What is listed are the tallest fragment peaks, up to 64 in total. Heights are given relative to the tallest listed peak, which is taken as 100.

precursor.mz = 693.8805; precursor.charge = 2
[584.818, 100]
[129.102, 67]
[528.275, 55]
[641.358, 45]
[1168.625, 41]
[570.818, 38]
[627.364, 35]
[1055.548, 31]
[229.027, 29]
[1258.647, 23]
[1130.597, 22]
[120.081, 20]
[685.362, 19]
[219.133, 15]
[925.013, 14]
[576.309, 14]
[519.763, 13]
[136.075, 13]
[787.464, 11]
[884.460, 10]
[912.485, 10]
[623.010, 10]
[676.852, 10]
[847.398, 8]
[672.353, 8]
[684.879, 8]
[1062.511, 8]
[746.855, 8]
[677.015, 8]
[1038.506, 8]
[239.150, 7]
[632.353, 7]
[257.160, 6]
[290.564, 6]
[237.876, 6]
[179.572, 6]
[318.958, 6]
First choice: KQDLDRGLELIS
ID confidence: almost certain
PTMs: none | Molecular formula: C59H103N17O21 | Organism: Homo sapiens | Neutral mass: 1385.746 Da | Order taken from the database: D3-D5, R6-E9
Matched peaks: 219.133 = y_2; 787.464 = y_7; 1130.597 = y_10; 1258.647 = y_11; 257.160 = b_2; 1055.548 = b_9; 528.275 = b_9²⁺; 1168.625 = b_10; 584.818 = b_10²⁺; 641.358 = b_11²⁺; 239.150 = b_2-H2O; 1038.506 = b_9-NH3; 519.763 = b_9-NH3²⁺; 576.309 = b_10-NH3²⁺; 632.353 = b_11-H2O²⁺; 684.879 = precursor-H2O²⁺; 685.362 = precursor-NH3²⁺

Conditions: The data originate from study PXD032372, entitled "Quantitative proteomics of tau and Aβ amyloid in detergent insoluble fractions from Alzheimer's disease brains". Taxonomy: Homo sapiens. Conditions of this sample: material: frontal cortex; clinical group: Alzheimer's disease. The digest was prepared with Lys-N. Tandem mass spectra were obtained on Orbitrap Eclipse by means of HCD fragmentation.